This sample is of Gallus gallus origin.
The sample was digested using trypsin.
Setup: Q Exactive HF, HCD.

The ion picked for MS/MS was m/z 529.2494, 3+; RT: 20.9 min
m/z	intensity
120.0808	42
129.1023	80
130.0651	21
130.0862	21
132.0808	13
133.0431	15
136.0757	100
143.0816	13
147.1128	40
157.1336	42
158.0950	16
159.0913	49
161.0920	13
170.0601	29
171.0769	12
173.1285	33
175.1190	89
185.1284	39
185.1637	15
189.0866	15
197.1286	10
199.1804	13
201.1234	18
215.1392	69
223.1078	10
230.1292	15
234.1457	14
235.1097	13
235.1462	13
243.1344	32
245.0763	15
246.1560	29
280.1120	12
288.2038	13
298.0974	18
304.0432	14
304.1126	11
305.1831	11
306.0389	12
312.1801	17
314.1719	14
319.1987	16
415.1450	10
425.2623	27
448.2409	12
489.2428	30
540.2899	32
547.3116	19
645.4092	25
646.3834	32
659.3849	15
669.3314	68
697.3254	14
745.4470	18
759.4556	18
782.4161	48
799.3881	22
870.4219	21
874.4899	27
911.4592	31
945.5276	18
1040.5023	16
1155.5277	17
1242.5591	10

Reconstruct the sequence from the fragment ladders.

The uncharged mass of the precursor at m/z 529.2494 (3+) is 1584.726 Da.

y series, read from the C-terminus, beginning at water plus a proton (19.018):
y1 175.1190: +156.1012 = R
y2 312.1801: +137.0611 = H
y3 425.2623: +113.0822 = L/I
y4 540.2899: +115.0276 = D
y5 669.3314: +129.0415 = E
y6 782.4161: +113.0847 = L/I
y7 911.4592: +129.0431 = E
y8 1040.5023: +129.0431 = E
y9 1155.5277: +115.0254 = D
y10 1242.5591: +87.0314 = S
Last y ion to whole peptide (MH+): 343.17 = a stretch of undetermined residues

Together the steps give (343.17 Da)SDEELEDLHR, with each open stretch written as its mass. Read L as L or I.

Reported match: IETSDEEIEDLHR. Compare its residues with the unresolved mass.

343.17: IET, 343.174 by calculation
Calculated mass 1584.727 Da; observed 1584.726 Da.

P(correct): 99%
Fragment assignments: y1-NH3 = 158.10; y1 = 175.12; a2 = 215.14; b2 = 243.13; TSD internal = 304.11; y2 = 312.18; y3 = 425.26; y4 = 540.29; y5 = 669.33; y6 = 782.42; y7 = 911.46; y8 = 1040.50; y9 = 1155.53; y10 = 1242.56